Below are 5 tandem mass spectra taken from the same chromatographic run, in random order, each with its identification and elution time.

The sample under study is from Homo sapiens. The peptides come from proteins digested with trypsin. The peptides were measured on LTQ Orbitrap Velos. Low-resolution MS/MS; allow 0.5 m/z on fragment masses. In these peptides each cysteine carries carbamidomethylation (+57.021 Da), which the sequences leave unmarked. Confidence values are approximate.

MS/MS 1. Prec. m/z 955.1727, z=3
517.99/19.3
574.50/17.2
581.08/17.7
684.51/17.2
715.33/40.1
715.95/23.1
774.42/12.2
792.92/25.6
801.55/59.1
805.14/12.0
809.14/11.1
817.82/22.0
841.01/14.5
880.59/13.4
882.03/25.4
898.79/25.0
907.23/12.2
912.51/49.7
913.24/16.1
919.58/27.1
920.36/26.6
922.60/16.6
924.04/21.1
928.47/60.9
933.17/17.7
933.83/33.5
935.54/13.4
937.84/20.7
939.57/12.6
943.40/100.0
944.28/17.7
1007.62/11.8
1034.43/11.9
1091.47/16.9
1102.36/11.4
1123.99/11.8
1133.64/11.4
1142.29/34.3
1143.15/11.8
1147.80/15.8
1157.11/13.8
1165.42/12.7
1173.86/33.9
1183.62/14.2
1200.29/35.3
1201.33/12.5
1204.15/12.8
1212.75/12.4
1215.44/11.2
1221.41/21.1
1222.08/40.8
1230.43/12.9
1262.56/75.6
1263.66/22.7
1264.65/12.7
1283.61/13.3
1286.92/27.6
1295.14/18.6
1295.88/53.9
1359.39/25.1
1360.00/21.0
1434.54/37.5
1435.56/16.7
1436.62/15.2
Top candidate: LGHASDRIIALDGDTKNSTFSEIFKK, probability 0.99
Peak annotations: b11 2+ 574.50 | b6 581.08 | y12 2+ 715.33 | y14 2+ 801.55 | b18-H2O 2+ 924.04 | b18 2+ 933.17 | y18 2+ 1007.62 | b10 1034.43 | y20 2+ 1142.29 | b22 2+ 1165.42 | b23 2+ 1222.08 | b12 1262.56 | b12 isotope 1263.66 | b24 2+ 1295.14 | b25 2+ 1359.39 | b14 1434.54 | b14 isotope 1435.56
Elution time: 51.3 minutes

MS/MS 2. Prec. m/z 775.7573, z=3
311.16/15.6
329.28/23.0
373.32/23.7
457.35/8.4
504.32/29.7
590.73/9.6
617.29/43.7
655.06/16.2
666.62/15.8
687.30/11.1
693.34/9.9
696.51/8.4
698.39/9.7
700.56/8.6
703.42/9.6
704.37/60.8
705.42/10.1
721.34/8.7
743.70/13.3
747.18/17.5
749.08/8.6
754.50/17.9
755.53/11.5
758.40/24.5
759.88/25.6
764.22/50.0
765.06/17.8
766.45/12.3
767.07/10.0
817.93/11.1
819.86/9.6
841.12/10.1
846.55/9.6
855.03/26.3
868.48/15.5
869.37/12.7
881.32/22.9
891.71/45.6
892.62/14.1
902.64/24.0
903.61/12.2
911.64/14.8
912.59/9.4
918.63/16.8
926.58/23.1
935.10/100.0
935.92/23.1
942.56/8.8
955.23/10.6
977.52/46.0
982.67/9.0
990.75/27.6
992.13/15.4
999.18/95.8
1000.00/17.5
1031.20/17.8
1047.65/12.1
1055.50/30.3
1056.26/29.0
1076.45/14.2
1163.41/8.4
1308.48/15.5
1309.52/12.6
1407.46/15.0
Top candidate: SKIKSFVKVYNYNHLMPTR, probability 0.99
Peak annotations: b3 329.28 | y3 373.32 | b4 457.35 | y4 504.32 | y5 617.29 | y10 2+ 655.06 | y11 2+ 704.37 | y6 754.50 | y13 2+ 817.93 | b14 2+ 855.03 | y7 868.48 | y14 2+ 891.71 | b15-H2O 2+ 902.64 | b15 2+ 911.64 | b8 918.63 | y15 2+ 935.10 | b16 2+ 977.52 | y16 2+ 999.18 | y17 2+ 1055.50 | b18 2+ 1076.45
Elution time: 39.1 minutes

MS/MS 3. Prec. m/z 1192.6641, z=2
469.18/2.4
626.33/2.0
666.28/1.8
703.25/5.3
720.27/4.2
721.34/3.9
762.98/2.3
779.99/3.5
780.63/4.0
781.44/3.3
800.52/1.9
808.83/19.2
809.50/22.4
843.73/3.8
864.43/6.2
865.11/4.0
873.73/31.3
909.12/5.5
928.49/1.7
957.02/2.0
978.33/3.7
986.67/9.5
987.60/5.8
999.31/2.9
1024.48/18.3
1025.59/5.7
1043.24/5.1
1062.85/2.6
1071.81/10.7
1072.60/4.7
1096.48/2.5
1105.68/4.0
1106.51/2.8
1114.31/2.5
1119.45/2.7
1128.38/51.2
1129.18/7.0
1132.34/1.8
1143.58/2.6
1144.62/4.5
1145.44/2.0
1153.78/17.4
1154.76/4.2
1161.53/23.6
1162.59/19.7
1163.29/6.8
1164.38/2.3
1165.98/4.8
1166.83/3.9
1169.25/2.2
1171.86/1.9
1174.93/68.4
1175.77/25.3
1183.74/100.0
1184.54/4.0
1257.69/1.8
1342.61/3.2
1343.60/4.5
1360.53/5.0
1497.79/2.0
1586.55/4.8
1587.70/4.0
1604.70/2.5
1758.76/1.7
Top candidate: ELGLPEELVSRHPFPGPGLAIR, probability 0.99
Peak annotations: y6 626.33 | y7-NH3 666.28 | y15 2+ 808.83 | y16 2+ 873.73 | y18 2+ 986.67 | y10 1024.48 | y10 isotope 1025.59 | y19 2+ 1043.24 | y20 2+ 1071.81 | y21 2+ 1128.38 | y11-H2O 1143.58 | y11-NH3 1144.62 | y11-NH3 isotope 1145.44 | y11 1161.53 | y11 isotope 1162.59 | precursor-H2O 2+ 1183.74 | b12-H2O 1342.61 | b12-NH3 1343.60 | b12 1360.53 | b14 1604.70 | b16 1758.76
Elution time: 66.1 minutes

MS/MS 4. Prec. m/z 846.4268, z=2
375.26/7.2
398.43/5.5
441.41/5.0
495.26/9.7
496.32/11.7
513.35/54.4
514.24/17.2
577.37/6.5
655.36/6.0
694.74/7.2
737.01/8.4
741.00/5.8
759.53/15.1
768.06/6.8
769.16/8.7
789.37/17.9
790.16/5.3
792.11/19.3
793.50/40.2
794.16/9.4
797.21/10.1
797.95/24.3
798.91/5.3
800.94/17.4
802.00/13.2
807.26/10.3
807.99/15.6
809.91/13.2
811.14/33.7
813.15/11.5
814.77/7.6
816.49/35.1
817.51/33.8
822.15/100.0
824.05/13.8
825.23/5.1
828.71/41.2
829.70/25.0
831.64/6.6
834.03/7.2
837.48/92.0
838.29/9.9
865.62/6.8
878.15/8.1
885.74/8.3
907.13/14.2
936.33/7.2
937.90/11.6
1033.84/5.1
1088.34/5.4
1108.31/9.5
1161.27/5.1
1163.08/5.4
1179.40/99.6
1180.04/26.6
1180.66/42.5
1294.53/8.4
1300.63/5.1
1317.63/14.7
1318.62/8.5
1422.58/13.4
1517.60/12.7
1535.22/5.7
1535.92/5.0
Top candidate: RLKDAVAHCHEAER, probability 0.95
Peak annotations: y3 375.26 | b3 398.43 | b4-H2O 495.26 | b4-NH3 496.32 | b4 513.35 | b4 isotope 514.24 | a6 655.36 | b12 2+ 694.74 | b13 2+ or y13-H2O 2+ 759.53 | precursor-H2O 2+ 837.48 | y9 1108.31 | y10-H2O 1161.27 | y10 1179.40 | y11 1294.53 | b11-NH3 1300.63 | b11 1317.63 | b11 isotope 1318.62 | y12 1422.58 | b13 1517.60 | y13 1535.92
Elution time: 8.3 minutes

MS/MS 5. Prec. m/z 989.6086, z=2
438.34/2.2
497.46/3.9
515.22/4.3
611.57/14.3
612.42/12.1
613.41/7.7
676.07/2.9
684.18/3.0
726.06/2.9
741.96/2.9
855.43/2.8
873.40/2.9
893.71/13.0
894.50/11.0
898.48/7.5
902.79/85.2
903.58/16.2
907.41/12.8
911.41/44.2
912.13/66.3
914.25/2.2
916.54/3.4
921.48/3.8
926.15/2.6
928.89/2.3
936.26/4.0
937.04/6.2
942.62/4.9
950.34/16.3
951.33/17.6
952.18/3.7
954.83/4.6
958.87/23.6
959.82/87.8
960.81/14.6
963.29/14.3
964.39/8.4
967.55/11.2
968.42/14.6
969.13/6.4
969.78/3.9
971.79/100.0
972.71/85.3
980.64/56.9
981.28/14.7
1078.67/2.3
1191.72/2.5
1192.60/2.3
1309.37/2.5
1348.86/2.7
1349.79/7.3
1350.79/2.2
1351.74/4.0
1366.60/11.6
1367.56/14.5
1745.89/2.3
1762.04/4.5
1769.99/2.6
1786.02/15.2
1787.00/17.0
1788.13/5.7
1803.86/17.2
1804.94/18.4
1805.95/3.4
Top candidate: KVLRDNIQGITKPAIRR, probability 0.99
Peak annotations: y4 515.22 | b6 726.06 | b16 2+ 902.79 | b8-NH3 950.34 | b8 967.55 | precursor-H2O 2+ 980.64 | precursor-NH3 2+ 981.28 | y12 or b12 1366.60 | b16-H2O 1786.02 | b16-H2O isotope 1787.00 | b16 1803.86 | b16 isotope 1804.94
Elution time: 25.0 minutes